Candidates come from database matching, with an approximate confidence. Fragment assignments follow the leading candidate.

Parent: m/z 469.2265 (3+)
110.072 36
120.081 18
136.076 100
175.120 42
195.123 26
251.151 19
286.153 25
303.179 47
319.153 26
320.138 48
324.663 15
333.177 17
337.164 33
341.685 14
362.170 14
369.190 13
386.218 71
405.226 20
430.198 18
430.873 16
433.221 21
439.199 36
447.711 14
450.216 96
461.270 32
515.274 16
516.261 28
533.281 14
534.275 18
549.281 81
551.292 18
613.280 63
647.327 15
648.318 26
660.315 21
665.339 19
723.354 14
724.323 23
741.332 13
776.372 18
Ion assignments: 175.120 y1 +R, 303.179 y2 +Q, 450.216 y3 +M[+15.9949], 613.280 y4 +Y, 741.332 y5 +Q, 337.164 b3 +QAH, 551.292 b5 +LT, 665.339 b6 +N, 333.177 b6++, 286.153 y2-NH3, 386.218 y3-CH4SO, 549.281 y4-CH4SO, 319.153 b3-H2O, 320.138 b3-NH3, 433.221 b4-NH3, 533.281 b5-H2O, 534.275 b5-NH3, 647.327 b6-H2O, 648.318 b6-NH3, 324.663 b6-NH3++, 776.372 b7-NH3, 251.151 internal-HL, 110.072 imm. H, 136.076 imm. Y
Best match: QAHLTNQYM[+15.9949]QR (confidence 99%)
Mods: oxidation on M9 | Error: +0.6 ppm | Source protein: Polyadenylate-binding protein 1 (PABPC1, P11940) | Organism: Homo sapiens | Stretches of unproven order: Q1-H3, L4-T5

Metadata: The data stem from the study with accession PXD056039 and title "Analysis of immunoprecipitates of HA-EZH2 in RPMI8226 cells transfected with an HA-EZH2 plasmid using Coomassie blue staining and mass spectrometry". The sample was obtained from Homo sapiens. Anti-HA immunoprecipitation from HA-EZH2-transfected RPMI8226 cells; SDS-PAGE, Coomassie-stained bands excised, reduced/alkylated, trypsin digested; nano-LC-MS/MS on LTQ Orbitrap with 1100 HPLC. The sample: strain: RPMI8226; material: myeloma cell line immunoprecipitate; genotype: transfected with HA-EZH2 plasmid; treatment: anti-HA immunoprecipitation (bait HA-EZH2); extract: anti-HA immunoprecipitate, SDS-PAGE gel band, trypsin digest. The proteins were cleaved with trypsin. Spectra were acquired by HCD fragmentation; the instrument was LTQ Orbitrap.